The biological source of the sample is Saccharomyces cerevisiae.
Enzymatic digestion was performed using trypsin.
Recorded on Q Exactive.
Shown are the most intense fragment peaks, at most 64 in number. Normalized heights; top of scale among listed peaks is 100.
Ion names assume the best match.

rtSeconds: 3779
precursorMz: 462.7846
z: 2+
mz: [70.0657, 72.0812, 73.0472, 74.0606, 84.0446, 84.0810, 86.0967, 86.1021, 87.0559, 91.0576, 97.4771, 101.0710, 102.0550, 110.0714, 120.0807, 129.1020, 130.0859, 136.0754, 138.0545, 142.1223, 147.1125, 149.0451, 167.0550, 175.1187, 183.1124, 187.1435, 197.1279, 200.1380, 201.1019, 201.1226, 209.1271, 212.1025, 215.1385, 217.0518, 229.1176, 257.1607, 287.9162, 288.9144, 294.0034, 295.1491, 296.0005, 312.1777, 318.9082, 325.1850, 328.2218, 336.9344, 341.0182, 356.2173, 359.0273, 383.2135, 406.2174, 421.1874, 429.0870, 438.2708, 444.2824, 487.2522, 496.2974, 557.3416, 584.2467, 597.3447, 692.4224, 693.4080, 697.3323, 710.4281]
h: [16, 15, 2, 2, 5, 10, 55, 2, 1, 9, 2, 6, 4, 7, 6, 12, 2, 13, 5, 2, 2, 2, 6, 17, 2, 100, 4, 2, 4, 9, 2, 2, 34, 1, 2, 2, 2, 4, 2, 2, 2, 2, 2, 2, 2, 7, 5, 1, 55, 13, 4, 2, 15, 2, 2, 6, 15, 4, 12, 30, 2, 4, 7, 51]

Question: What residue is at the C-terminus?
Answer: Arginine (R)

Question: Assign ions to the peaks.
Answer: 175.1187 is y1 | 312.1777 is y2 | 383.2135 is y3 | 496.2974 is y4 | 597.3447 is y5 | 710.4281 is y6 | 215.1385 is b2 | 328.2218 is b3 | 295.1491 is y2-17 | 692.4224 is y6-18 | 693.4080 is y6-17 | 197.1279 is b2-18 | 74.0606 is a1 | 187.1435 is a2 | 86.0967 is imm. L/I | 110.0714 is imm. H

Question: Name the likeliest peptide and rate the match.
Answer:
1. TILTIAHR [99%]

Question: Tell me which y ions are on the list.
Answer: y1, y2, y3, y4, y5 and y6.